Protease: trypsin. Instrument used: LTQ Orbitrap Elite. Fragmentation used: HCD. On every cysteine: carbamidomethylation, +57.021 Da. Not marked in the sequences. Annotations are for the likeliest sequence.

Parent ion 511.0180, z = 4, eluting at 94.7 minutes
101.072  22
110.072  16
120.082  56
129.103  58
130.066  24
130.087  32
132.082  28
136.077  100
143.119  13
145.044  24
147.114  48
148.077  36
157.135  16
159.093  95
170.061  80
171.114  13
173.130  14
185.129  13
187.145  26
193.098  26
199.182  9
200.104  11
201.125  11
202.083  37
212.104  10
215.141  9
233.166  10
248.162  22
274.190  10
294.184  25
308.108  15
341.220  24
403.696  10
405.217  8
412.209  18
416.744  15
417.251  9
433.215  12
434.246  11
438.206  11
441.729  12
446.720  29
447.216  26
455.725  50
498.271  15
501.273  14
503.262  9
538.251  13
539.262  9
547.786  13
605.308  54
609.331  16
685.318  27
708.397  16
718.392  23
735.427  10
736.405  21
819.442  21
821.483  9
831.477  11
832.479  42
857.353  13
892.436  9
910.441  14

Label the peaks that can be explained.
[(147.114, "y1"), (248.162, "y2"), (434.246, "y3"), (605.308, "y5"), (718.392, "y6"), (819.442, "y7"), (539.262, "b5"), (412.209, "b8^2"), (910.441, "b9"), (455.725, "b9^2"), (547.786, "b11^2"), (129.103, "y1-H2O"), (130.087, "y1-NH3"), (403.696, "b8-NH3^2"), (892.436, "b9-H2O"), (446.720, "b9-H2O^2"), (447.216, "b9-NH3^2"), (503.262, "b10-H2O^2"), (101.072, "imm. Q"), (110.072, "imm. H"), (159.093, "imm. W")]

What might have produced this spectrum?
{"KESHGLGNSIAQTIGNWTK": 0.99}
Apparently also in the isolation window: SNIVSLFDK/2 at m/z 511.78, with b2 202.083, b5 501.273, y5 609.331, y6 708.397, y7 821.483